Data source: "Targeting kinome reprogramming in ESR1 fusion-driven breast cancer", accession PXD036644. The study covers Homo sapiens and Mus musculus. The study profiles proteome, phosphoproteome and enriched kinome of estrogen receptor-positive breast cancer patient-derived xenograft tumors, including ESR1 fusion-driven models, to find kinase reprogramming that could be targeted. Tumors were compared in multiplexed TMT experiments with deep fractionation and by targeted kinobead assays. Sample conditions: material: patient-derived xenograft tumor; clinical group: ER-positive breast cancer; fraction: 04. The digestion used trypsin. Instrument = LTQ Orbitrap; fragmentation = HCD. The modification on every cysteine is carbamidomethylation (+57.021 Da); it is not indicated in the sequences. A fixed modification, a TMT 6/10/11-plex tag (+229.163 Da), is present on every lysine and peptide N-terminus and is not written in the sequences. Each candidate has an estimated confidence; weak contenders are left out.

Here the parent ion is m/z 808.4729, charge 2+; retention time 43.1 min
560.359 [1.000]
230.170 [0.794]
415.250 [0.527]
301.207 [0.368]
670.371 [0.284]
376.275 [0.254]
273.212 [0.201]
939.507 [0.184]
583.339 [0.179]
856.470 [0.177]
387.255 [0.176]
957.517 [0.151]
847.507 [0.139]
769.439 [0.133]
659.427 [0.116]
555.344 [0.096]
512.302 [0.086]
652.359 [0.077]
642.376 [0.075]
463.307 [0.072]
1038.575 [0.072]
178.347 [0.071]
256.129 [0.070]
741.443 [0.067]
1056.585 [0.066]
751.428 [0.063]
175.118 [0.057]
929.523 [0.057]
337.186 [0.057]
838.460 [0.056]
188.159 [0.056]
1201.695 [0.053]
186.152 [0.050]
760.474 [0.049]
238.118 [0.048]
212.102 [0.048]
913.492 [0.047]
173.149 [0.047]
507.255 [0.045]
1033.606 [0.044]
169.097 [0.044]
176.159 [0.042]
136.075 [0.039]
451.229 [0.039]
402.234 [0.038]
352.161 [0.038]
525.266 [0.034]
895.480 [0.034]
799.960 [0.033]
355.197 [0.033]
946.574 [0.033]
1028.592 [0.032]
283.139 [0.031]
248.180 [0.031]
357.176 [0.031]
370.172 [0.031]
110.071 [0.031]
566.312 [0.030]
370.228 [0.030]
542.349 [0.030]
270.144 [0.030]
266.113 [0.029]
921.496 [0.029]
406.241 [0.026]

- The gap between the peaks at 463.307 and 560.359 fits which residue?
  The interval measures 97.052 and matches proline (P), residue mass 97.053.

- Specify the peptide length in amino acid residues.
  Its length is 12 residues.

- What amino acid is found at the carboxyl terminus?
  K (lysine).

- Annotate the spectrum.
  169.097 int. PA, 212.102 int. NP, 230.170 whole tag, 238.118 int. PAS-H2O, 256.129 int. PAS, 273.212 a1, 283.139 int. NPA, 301.207 b1, 355.197 int. PASV, 370.172 int. NPAS, 376.275 y1, 387.255 a2, 415.250 b2, 463.307 y2, 512.302 b3, 542.349 y3-H2O, 555.344 a4, 560.359 y3, 566.312 b4-NH3, 583.339 b4, 642.376 a5, 652.359 b5-H2O, 659.427 y4, 670.371 b5, 741.443 a6, 751.428 b6-H2O, 760.474 y5, 769.439 b6, 799.960 p-NH3²⁺, 838.460 b7-H2O, 847.507 y6, 856.470 b7, 929.523 a8, 939.507 b8-H2O, 946.574 y7, 957.517 b8, 1028.592 a9, 1033.606 y8, 1038.575 b9-H2O, 1056.585 b9, 1201.695 y10

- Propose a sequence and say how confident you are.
  1. ANPASVSTVPSK (near certain)

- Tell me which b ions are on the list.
  b1, b2, b3, b4, b5, b6, b7, b8 and b9.

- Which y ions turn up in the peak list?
  y1, y2, y3, y4, y5, y6, y7, y8 and y10.

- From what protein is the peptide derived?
  Mitochondrial antiviral-signaling protein (MAVS, Q7Z434, Homo sapiens), residues 314 to 325.